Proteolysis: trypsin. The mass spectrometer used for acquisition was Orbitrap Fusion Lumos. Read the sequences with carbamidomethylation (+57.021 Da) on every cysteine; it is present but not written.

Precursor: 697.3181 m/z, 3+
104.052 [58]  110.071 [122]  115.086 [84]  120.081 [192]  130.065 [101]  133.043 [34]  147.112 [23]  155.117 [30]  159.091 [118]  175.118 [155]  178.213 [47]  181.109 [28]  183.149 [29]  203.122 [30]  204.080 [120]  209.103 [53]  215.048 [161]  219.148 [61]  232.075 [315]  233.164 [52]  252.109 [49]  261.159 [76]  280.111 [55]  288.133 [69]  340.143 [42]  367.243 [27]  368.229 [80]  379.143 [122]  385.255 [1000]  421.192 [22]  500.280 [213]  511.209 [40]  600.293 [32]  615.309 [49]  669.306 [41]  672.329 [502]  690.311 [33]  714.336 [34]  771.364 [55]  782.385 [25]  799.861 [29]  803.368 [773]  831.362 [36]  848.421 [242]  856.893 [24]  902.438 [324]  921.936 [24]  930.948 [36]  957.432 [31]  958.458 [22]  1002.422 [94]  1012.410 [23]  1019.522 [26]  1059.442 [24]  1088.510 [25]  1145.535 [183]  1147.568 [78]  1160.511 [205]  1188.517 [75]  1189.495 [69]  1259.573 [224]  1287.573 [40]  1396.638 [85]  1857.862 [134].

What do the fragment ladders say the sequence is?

The precursor appears at m/z 697.3181 with charge 3+; its neutral mass is 2088.932 Da.

With water plus a proton (19.018) as the starting point, the y ladder from the C-terminus reads:
y1 175.118: +156.100 = R
y3 385.255: +210.137 = possibly L/I + P
y4 500.280: +115.025 = D
y5 615.309: +115.029 = D
y6 672.329: +57.020 = G
y7 803.368: +131.039 = M
y8 902.438: +99.070 = V
y9 1088.510: +186.072 = W
y10 1145.535: +57.025 = G
y11 1259.573: +114.038 = N
y12 1396.638: +137.065 = H
Subtract the last y ion from the whole peptide (MH+): 693.30 = a gap, not read here

b ladder as read from the N-terminus, with a proton (1.007) as the base:
b2 232.075: +231.068 = possibly A + C(+57.02)
b3 379.143: +147.068 = F
b(n) 831.362: +452.219 = a gap, not read here
b(n) 1002.422: +171.060 = possibly G + N
b(n) 1287.573: +285.151 = possibly E + R, or V + W

Across the two ladders, b 379.143 to the complement of y 1396.638: 315.17 = a gap, not read here

So far the sequence reads {231.068}F{315.17}HNGWVMGDD{210.137}R, with masses in place of the unread parts.

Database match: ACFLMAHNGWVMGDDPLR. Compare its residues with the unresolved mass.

231.068 = AC(+57.02) (calculated 231.068)
315.17 = LMA (calculated 315.162)
210.137 = PL (calculated 210.137)
The peptide's calculated mass is 2088.933 Da.

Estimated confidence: 99%
Assignments: 175.118 -> y1, 385.255 -> y3, 500.280 -> y4, 615.309 -> y5, 672.329 -> y6, 803.368 -> y7, 902.438 -> y8, 1088.510 -> y9, 1145.535 -> y10, 1259.573 -> y11, 1396.638 -> y12, 799.861 -> y14++, 232.075 -> b2, 379.143 -> b3, 831.362 -> b7, 1002.422 -> b9, 1287.573 -> b11, 367.243 -> y3-H2O, 368.229 -> y3-NH3, 690.311 -> y12-NH3++, 204.080 -> a2, 181.109 -> internal-AH-CO, 209.103 -> internal-AH, 233.164 -> internal-FL-CO, 252.109 -> internal-HN, 261.159 -> internal-FL, 340.143 -> internal-MAH, 421.192 -> internal-CFL, 104.052 -> M immonium, 110.071 -> H immonium, 120.081 -> F immonium, 133.043 -> C(cam) immonium, 159.091 -> W immonium